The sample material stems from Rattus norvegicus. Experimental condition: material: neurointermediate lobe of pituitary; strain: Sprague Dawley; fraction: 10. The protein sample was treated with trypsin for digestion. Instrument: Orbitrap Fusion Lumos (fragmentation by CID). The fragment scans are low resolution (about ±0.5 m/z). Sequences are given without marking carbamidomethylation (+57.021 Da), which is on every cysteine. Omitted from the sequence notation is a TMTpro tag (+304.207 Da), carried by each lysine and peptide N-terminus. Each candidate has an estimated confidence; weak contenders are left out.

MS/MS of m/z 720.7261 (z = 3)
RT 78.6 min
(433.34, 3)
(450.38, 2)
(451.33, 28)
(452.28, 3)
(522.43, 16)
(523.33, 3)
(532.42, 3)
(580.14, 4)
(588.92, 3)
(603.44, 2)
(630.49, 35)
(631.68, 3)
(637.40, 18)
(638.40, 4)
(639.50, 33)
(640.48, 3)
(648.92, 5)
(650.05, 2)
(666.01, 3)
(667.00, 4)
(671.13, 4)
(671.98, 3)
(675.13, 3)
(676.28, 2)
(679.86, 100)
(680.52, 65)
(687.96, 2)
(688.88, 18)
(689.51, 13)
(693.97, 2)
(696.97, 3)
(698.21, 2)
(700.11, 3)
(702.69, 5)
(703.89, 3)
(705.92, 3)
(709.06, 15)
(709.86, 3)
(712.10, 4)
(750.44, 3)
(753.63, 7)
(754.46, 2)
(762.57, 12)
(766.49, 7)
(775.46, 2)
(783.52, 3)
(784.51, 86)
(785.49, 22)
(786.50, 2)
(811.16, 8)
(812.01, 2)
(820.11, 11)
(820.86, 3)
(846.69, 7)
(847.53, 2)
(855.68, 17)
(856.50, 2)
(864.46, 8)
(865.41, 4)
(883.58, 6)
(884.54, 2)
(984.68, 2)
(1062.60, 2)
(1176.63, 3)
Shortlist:
* QVAM[Oxidation]NPTNTVFDAK	0.99
Chemical formula: C82[13C]14H156N20[15N]4O29S; Error: +1.1 ppm; Explained intensity: 71%; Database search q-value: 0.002; Observed mass: 2159.156 Da; Cleavage: one end was not made by the enzyme; Order taken from the database: Q1-V2, P6-T7
Peaks accounted for: {"451.33": "y1", "452.28": "y1 isotope", "522.43": "y2", "523.33": "y2 isotope", "532.42": "b2", "588.92": "b8++", "603.44": "b3", "630.49": "b9-H2O++", "637.40": "y3", "638.40": "y3 isotope", "639.50": "b9++", "648.92": "y9++", "679.86": "b10-H2O++", "688.88": "b10++", "705.92": "y10++", "750.44": "b4", "762.57": "b11++", "766.49": "y4-H2O", "784.51": "y4", "785.49": "y4 isotope", "811.16": "b12-H2O++", "820.11": "b12++", "855.68": "b13++ or y13-H2O++", "864.46": "b5 or y13++", "883.58": "y5", "884.54": "y5 isotope", "984.68": "y6", "1062.60": "b7", "1176.63": "b8"}